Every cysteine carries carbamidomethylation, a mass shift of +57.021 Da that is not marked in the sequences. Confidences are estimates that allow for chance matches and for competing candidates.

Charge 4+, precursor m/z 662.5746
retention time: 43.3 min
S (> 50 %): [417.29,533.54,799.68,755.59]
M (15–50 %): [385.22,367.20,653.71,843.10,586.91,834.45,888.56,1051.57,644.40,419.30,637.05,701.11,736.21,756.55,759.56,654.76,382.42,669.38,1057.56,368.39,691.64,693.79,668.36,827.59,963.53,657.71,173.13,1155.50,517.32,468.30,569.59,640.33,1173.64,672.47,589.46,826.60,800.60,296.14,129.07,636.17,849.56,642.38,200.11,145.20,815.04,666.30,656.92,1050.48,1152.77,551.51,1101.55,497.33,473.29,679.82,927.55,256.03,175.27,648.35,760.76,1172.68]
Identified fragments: [(533.54, "y17^3"), (799.68, "y17^2"), (755.59, "y7"), (367.20, "b4"), (653.71, "b14^2"), (843.10, "y18^2"), (586.91, "y12^2"), (834.45, "b9"), (644.40, "b14-H2O^2"), (382.42, "b8^2"), (691.64, "y15-H2O^2"), (668.36, "y6"), (963.53, "b10"), (468.30, "y4"), (826.60, "y8"), (296.14, "b3"), (666.30, "b7"), (1050.48, "b11"), (551.51, "y11^2"), (1101.55, "y11"), (679.82, "b15-H2O^2"), (927.55, "y9"), (175.27, "y1"), (648.35, "b7-H2O"), (1172.68, "y12")]
Candidate: SAHAPDSPAESPTGAVASSTASSLHVGR
Match confidence: 0.99
Elemental formula: C109H175N35O42
Calculated mass: 2646.2634 Da
Intensity explained: 41%
Cleavages seen: 16 of 27
Source protein: Cyclic nucleotide-binding domain-containing protein (TGME49_295850, A0A125YQM1)
Residues: 867-894
Taxon: Toxoplasma gondii
Observed mass: 2646.269 Da
Residues the ladder does not order: S1-H3, P5-S7, P12-G14, A15-V16, S23-L24, H25-G27

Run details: The specimen is from Toxoplasma gondii. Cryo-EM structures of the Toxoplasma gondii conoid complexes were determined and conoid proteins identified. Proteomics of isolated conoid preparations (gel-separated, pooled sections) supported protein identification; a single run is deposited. Enzyme used for proteolysis: trypsin. Instrument used: Orbitrap Eclipse. MS2 resolution: low (0.5 m/z tolerance).